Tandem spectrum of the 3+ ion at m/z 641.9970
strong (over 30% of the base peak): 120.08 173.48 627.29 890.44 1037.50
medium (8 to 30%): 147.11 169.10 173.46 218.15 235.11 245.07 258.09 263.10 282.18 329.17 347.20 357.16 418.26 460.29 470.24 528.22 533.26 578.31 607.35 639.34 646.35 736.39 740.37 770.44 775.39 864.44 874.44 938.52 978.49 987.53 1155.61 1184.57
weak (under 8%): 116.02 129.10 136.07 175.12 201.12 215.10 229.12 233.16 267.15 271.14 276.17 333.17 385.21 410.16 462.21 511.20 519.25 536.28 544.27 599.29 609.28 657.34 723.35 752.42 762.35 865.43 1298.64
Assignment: VDFSLAEAINQEFLATR (almost certain)
Intensity explained: 24%
Backbone bonds with an ion: 10 of 16
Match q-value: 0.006
Organism: Labeo rohita
Neutral mass: 1922.969 Da
Stretches of unproven order: V1-D2, F3-E7, A8-I9
Annotated peaks:
immonium F	120.08
y1	175.12
b2	215.10
y2	276.17
y3	347.20
y4	460.29
b5-H2O	544.27
y5	607.35
y6	736.39
b7	762.35
y7	864.44
y8	978.49
Probably co-isolated: QLSQSLLPAIVELAEDAK, 3+, precursor 642.36. Ions: y1 147.11, y2 218.15, y3 333.17, y4 462.21, b7 770.44, y8 874.44, b9 938.52, y9 987.53, y11 1155.61

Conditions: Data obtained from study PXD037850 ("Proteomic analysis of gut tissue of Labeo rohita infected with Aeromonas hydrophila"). Material from Labeo rohita was analysed. Experimental condition: material: intestine tissue; treatment: vehicle (PBS injection); time: 48 hours post infection. Cleaved with trypsin. Setup: Orbitrap Fusion, HCD.